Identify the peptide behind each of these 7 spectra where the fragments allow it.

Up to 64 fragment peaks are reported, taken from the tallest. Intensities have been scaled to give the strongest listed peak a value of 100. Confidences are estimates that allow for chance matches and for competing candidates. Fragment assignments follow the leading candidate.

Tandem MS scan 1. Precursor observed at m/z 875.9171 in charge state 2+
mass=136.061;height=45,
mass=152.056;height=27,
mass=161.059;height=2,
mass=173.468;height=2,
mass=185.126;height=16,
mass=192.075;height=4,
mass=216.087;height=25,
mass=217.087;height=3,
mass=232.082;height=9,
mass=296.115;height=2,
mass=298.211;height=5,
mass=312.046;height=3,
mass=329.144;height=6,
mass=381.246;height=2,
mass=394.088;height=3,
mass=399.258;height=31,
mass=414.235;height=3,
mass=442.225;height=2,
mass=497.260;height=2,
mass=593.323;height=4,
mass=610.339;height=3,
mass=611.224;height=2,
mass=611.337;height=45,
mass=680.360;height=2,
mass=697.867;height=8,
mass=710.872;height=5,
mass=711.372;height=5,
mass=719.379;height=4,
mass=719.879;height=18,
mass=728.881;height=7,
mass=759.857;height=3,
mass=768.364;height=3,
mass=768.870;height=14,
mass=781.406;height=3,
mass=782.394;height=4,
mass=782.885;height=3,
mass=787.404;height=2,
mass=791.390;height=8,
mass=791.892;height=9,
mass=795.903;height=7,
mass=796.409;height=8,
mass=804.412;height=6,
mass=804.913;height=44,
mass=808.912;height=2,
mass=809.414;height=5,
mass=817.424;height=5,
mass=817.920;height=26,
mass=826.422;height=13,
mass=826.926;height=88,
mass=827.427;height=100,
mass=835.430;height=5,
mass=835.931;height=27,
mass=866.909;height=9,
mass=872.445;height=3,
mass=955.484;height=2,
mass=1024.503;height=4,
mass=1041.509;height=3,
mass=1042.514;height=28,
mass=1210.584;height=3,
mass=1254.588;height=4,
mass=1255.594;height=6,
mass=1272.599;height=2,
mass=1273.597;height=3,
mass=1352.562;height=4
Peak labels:
mz,ion
185.126,y1
298.211,y2
399.258,y3
611.337,y5
768.870,y12++
329.144,b3
442.225,b4
872.445,b7
1352.562,b11
381.246,y3-H2O
497.260,y4-NH3
593.323,y5-H2O
680.360,y6-H3PO4
781.406,y7-H3PO4
719.879,y12-H3PO4++
759.857,y12-H2O++
955.484,b8-H2O
1042.514,b9-H3PO4
1254.588,b11-H3PO4
414.235,a4
826.926,precursor-H3PO4++
866.909,precursor-H2O++
827.427,precursor-H3PO4++ M+1
1255.594,b11-H3PO4 M+1
Interpretation: VDNLTYR[+10.0083]TS[+79.9663]PDTLR[+10.0083] [confident, 98%]
Monoisotopic mass: 1749.8202 Da
Intensity explained: 53%
Neutral mass: 1749.820 Da

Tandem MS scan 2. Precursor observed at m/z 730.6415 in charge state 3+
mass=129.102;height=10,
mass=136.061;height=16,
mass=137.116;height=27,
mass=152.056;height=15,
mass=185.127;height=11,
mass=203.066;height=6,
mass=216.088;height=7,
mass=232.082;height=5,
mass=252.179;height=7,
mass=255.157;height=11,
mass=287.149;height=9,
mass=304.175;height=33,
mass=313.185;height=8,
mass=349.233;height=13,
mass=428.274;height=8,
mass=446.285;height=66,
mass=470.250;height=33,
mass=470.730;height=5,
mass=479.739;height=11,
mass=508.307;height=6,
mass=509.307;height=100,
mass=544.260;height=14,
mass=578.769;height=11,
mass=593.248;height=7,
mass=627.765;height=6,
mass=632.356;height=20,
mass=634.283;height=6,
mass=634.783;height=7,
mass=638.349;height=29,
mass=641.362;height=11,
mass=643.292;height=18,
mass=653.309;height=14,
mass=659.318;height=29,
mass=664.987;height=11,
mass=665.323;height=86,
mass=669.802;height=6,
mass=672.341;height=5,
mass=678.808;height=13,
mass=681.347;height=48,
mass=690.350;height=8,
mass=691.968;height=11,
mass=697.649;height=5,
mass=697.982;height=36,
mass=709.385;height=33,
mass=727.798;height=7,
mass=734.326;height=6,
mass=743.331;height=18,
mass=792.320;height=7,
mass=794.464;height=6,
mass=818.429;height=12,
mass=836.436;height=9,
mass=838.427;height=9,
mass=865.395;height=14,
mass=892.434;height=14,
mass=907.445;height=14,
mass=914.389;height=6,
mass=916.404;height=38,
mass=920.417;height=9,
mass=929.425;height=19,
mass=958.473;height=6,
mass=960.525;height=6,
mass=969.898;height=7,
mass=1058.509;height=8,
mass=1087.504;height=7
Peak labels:
mz,ion
185.127,y1
313.185,y2
509.307,y4
255.157,y4++
638.349,y5
709.385,y6
838.427,y7
593.248,b9++
907.445,y8-H3PO4
914.389,y15-H3PO4++
958.473,b8-H3PO4
479.739,b8-H3PO4++
1087.504,b9-H3PO4
544.260,b9-H3PO4++
727.798,b12-H3PO4++
792.320,b13-H3PO4++
697.982,precursor-H3PO4+++
Interpretation: K[+8.0142]QAR[+10.0083]EES[+79.9663]EES[+79.9663]EAEPVQR[+10.0083] [confident, 99%]
Monoisotopic mass: 2188.9033 Da
Intensity explained: 30%
Neutral mass: 2188.903 Da

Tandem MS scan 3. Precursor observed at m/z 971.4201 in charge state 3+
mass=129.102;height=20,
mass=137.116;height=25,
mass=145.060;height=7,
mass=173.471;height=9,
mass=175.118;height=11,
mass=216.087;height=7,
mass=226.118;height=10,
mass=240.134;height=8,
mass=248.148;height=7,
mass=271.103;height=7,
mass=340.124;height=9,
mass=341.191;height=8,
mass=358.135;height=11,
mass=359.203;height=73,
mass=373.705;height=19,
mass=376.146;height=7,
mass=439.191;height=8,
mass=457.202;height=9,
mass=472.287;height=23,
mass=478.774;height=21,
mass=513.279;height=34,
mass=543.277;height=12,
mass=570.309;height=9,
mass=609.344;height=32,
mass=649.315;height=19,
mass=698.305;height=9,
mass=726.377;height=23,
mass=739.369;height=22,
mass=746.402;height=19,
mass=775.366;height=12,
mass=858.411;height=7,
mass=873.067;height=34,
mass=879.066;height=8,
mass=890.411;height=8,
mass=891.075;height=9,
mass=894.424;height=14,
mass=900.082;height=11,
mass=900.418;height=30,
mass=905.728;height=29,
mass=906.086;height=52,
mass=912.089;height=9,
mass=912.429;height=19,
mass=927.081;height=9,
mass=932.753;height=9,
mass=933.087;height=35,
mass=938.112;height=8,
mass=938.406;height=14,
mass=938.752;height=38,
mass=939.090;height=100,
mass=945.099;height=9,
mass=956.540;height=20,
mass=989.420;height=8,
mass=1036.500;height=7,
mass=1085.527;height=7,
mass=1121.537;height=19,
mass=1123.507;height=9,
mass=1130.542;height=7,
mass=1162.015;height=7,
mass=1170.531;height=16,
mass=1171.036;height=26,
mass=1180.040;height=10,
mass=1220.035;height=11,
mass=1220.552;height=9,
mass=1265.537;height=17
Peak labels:
mz,ion
175.118,y1
359.203,y3
472.287,y4
609.344,y5
746.402,y6
373.705,y6++
956.540,y8
478.774,y8++
775.366,y13++
145.060,b2
376.146,b5
341.191,y3-H2O
513.279,y9-H3PO4++
1220.552,y10-NH3
570.309,y10-H3PO4++
726.377,y13-H3PO4++
1170.531,y21-H3PO4++
271.103,b4-H2O
358.135,b5-H2O
457.202,b6-H2O
1265.537,b14-H3PO4
938.752,precursor-H3PO4+++
939.090,precursor-H3PO4+++ M+1
1171.036,y21-H3PO4++ M+1
Interpretation: SGSGSVGNGSSRYS[+79.9663]PSQNS[+79.9663]PIHHIPSR [tentative, 55%] or SGSGSVGNGS[+79.9663]SRYSPSQNS[+79.9663]PIHHIPSR [doubtful, 15%] or SGSGSVGNGSS[+79.9663]RYSPSQNS[+79.9663]PIHHIPSR [doubtful, 15%] or another sequence or form [doubtful, 15%]
The fragments leave the site open.
Neutral mass: 2911.238 Da

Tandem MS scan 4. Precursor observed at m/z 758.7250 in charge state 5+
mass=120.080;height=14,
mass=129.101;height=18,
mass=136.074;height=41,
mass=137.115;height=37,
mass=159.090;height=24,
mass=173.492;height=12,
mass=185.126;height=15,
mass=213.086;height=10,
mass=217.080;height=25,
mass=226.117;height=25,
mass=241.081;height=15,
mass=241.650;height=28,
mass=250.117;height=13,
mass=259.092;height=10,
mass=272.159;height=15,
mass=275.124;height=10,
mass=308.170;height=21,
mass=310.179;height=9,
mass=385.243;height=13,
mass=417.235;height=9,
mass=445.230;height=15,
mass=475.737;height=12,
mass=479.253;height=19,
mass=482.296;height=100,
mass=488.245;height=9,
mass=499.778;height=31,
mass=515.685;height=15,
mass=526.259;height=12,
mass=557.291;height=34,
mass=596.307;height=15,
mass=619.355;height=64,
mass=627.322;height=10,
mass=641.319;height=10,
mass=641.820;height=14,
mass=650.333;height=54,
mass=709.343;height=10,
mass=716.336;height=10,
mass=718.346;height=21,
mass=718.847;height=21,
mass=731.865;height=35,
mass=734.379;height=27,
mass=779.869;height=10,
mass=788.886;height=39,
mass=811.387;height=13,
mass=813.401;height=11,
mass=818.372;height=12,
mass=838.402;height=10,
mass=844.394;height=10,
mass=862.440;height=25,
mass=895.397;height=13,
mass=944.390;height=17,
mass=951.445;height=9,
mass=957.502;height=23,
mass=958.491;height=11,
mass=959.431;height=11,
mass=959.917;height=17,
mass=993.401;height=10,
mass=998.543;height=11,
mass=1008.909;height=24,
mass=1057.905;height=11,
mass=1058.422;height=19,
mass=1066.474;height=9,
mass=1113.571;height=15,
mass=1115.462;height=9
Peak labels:
mz,ion
185.126,y1
272.159,y2
385.243,y3
482.296,y4
241.650,y4++
619.355,y5
310.179,y5++
734.379,y6
862.440,y7
998.543,y8
499.778,y8++
1113.571,y9
557.291,y9++
650.333,y10++
731.865,y11++
488.245,y11+++
788.886,y12++
526.259,y12+++
308.170,b3
445.230,b4
515.685,b9++
1057.905,b18++
641.319,y10-H2O++
641.820,y10-NH3++
779.869,y12-H2O++
951.445,y15-H2O++
944.390,b17-H3PO4++
1008.909,b18-H3PO4++
1058.422,b19-H3PO4++
1115.462,b20-H3PO4++
417.235,a4
275.124,internal HH
136.074,imm. Y
159.090,imm. W
Interpretation: IGHHSTS[+79.9663]DDSSAYR[+10.0083]S[+79.9663]VDEVNYWDK[+8.0142]QDHPISR[+10.0083] [doubtful, 10%] or IGHHS[+79.9663]TSDDSSAYR[+10.0083]S[+79.9663]VDEVNYWDK[+8.0142]QDHPISR[+10.0083] [doubtful, 10%] or IGHHSTS[+79.9663]DDS[+79.9663]SAYR[+10.0083]SVDEVNYWDK[+8.0142]QDHPISR[+10.0083] [doubtful, 10%] or IGHHSTS[+79.9663]DDSS[+79.9663]AYR[+10.0083]SVDEVNYWDK[+8.0142]QDHPISR[+10.0083] [doubtful, 10%] or another sequence or form [tentative, 60%]
The fragments leave the site open.
Neutral mass: 3788.589 Da

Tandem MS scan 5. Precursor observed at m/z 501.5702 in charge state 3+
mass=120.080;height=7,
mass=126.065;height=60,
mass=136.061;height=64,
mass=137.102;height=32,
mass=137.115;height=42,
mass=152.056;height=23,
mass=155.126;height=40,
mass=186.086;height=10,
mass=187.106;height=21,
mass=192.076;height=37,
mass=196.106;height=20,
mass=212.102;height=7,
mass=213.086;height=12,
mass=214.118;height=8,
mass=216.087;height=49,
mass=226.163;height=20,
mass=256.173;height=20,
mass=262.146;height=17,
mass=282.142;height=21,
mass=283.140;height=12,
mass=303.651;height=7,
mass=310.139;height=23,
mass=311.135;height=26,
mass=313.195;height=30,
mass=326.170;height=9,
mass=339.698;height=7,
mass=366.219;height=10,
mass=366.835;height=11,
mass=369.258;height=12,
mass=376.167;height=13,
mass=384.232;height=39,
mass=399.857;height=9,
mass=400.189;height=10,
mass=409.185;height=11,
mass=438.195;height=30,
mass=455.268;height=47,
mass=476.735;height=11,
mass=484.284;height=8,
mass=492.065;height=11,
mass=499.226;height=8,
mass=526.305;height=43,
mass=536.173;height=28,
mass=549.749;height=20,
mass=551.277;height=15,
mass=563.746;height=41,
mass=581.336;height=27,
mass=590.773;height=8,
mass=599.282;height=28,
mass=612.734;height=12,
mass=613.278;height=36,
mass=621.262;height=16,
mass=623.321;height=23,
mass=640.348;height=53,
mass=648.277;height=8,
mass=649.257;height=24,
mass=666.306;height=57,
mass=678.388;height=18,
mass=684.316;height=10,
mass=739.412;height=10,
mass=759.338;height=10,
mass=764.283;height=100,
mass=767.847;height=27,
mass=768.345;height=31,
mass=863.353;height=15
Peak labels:
mz,ion
155.126,y1
226.163,y2
313.195,y3
384.232,y4
455.268,y5
526.305,y6
640.348,y7
739.412,y8
536.173,b4
649.257,b5
764.283,b6
863.353,b7
137.115,y1-H2O
366.219,y4-H2O
623.321,y7-NH3
438.195,b4-H3PO4
551.277,b5-H3PO4
666.306,b6-H3PO4
621.262,a5
214.118,internal AAA
Interpretation: S[+79.9663]R[+10.0083]SDIDVNAAASAK[+8.0142] [tentative, 55%] or SR[+10.0083]S[+79.9663]DIDVNAAASAK[+8.0142] [tentative, 45%]
The fragments leave the site open.
Neutral mass: 1501.689 Da

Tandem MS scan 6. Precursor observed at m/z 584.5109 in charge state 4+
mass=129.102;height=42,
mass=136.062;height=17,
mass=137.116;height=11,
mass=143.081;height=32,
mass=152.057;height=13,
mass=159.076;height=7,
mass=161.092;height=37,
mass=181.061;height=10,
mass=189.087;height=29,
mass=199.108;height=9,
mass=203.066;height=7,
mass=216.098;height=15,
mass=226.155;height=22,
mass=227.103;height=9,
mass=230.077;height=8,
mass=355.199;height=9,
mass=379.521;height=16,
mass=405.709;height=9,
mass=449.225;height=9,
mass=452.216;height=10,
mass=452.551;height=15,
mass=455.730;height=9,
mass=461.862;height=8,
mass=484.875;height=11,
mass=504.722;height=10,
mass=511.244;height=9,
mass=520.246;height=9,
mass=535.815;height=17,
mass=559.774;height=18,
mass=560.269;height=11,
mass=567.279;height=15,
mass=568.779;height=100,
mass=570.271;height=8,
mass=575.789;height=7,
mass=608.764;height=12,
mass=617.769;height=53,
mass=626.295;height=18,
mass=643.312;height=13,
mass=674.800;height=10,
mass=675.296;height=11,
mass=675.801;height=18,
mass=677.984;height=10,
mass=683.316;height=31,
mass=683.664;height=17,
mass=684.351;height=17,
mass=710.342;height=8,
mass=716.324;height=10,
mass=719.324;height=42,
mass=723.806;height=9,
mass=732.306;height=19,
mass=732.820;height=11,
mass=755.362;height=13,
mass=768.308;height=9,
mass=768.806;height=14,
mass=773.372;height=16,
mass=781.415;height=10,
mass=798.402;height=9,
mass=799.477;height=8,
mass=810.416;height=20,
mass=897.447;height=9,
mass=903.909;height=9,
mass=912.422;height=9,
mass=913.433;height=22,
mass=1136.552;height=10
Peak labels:
mz,ion
504.722,y9++
617.769,y11++
732.306,y13++
716.324,y19+++
189.087,b2
773.372,b7
129.102,y1-H2O
781.415,y8-H3PO4
455.730,y9-H3PO4++
520.246,y10-H3PO4++
1136.552,y11-H3PO4
568.779,y11-H3PO4++
608.764,y11-H2O++
626.295,y12-H3PO4++
683.316,y13-H3PO4++
912.422,y17-H3PO4++
199.108,b4-NH3++
755.362,b7-H2O
161.092,a2
226.155,internal PK
227.103,internal PE
230.077,internal ND
355.199,internal PKE
732.820,y13++ M+1
Interpretation: STPKEETVNDPEEAGHRSGS[+79.9663]K [leaning, 75%] or STPKEETVNDPEEAGHRS[+79.9663]GSK [doubtful, 25%]
The fragments leave the site open.
Neutral mass: 2334.014 Da

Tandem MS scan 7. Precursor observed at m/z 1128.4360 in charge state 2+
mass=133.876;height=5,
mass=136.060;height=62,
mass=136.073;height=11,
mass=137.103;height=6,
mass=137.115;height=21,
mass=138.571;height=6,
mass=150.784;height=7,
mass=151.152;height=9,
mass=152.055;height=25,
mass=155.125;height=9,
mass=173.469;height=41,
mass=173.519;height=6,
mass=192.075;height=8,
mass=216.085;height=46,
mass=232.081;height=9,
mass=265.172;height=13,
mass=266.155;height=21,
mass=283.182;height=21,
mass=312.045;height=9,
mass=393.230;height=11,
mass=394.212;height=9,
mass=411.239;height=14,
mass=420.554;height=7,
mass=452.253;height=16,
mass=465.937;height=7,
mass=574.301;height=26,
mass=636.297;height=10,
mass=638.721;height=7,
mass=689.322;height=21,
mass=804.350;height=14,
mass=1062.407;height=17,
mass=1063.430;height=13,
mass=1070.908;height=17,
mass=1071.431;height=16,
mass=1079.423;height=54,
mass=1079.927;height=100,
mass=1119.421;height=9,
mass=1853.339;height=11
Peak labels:
mz,ion
155.125,y1
283.182,y2
411.239,y3
574.301,y4
689.322,y5
804.350,y6
452.253,b4
137.115,y1-H2O
265.172,y2-H2O
266.155,y2-NH3
393.230,y3-H2O
394.212,y3-NH3
636.297,b6-H3PO4
1119.421,precursor-H2O++
136.073,imm. Y
Interpretation: K[+8.0142]SLDS[+79.9663]DESEDEEDDYQQK[+8.0142] [tentative, 60%] or K[+8.0142]SLDSDES[+79.9663]EDEEDDYQQK[+8.0142] [doubtful, 35%]
The fragments leave the site open.
Neutral mass: 2254.857 Da

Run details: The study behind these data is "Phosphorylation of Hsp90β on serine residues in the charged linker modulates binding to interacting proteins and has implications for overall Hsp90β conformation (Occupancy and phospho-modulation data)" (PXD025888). Sample: Homo sapiens. Acquisition instrument: Orbitrap Fusion.